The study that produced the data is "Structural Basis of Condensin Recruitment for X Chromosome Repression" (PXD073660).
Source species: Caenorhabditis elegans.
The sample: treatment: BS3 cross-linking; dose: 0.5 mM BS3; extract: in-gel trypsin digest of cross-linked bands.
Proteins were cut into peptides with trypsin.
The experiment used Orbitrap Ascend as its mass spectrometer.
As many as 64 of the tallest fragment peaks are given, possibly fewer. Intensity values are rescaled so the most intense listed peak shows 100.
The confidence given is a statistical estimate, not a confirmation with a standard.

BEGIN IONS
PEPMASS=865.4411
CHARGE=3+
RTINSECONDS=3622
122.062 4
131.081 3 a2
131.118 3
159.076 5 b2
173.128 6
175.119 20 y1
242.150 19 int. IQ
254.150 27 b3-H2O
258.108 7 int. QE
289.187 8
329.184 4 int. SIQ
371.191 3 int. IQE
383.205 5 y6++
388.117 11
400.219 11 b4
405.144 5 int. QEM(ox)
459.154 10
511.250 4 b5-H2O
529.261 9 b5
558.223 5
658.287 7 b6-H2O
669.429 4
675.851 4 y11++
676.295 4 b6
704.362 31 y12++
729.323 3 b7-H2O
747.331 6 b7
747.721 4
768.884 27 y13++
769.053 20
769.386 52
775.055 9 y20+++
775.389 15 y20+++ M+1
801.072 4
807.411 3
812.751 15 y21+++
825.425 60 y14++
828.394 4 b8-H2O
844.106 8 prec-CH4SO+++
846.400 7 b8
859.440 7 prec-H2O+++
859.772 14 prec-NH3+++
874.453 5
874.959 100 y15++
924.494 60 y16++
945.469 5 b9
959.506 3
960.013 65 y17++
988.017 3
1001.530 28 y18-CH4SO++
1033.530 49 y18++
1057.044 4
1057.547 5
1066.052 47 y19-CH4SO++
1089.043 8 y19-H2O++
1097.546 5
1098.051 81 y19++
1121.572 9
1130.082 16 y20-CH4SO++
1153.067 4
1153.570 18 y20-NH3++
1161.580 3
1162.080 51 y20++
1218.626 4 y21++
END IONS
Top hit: ASIQEM(ox)AVVLEGAQC(cam)IIGYRVDR [firm]
PTMs: oxidation on M6 and carbamidomethylation on C15; Formula: C110H184N32O36S2; Monoisotopic mass: 2593.2992 Da; Precursor mass error: +0.9 ppm; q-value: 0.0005; Species: Caenorhabditis elegans; Observed mass: 2593.301 Da